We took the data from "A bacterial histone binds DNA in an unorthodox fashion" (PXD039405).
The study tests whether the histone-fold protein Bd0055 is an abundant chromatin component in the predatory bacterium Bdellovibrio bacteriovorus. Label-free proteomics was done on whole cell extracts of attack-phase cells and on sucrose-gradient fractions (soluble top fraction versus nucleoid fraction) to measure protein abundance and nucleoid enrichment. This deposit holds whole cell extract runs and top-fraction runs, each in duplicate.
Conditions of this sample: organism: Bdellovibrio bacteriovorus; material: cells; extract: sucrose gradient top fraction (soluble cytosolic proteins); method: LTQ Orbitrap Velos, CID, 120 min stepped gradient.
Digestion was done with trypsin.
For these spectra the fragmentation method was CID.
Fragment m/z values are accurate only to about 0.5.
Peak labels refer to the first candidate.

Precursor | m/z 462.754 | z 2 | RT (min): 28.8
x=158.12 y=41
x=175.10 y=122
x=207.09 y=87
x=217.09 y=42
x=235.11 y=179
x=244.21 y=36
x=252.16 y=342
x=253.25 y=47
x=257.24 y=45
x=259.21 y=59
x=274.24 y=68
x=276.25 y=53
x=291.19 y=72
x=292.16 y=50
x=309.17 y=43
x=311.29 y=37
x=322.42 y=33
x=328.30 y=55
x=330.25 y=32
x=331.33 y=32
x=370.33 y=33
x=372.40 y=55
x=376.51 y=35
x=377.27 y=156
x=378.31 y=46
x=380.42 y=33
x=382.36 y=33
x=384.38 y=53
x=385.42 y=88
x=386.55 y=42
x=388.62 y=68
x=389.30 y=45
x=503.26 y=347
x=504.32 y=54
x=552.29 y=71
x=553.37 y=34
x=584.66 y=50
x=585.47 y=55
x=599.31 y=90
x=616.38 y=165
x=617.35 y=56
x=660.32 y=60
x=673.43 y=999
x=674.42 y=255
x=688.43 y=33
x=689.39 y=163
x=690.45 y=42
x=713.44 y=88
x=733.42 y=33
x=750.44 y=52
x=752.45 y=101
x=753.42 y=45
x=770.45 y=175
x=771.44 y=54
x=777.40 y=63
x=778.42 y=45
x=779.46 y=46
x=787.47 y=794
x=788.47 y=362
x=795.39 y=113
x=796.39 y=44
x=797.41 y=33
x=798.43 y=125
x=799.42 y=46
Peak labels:
mz,ion
673.43,y_6
787.47,y_7
788.47,y_7 iso1
503.26,y_4
252.16,b_2
674.42,y_6 iso1
235.11,b_2-NH3
770.45,y_7-NH3
616.38,y_5
175.10,y_1
599.31,y_5-NH3
385.42,y_7-H2O²⁺
291.19,b_3-H2O
274.24,y_2
617.35,y_5 iso1
771.44,y_7-NH3 iso1
504.32,y_4 iso1
750.44,b_7
257.24,y_2-NH3
309.17,b_3
158.12,y_1-NH3
733.42,b_7-NH3
Suggested sequence: HNGLTQVR
Chance of being right: 99%
Could also be: none
PTMs: none | Calculated monoisotopic mass: 923.4937 Da | Bonds covered: 6 of 7 | Source protein: Oligopeptidase B (B9G79_03490, A0A1Z3N5E9) | Neutral mass: 923.493 Da | Order not shown by the fragments: T5-Q6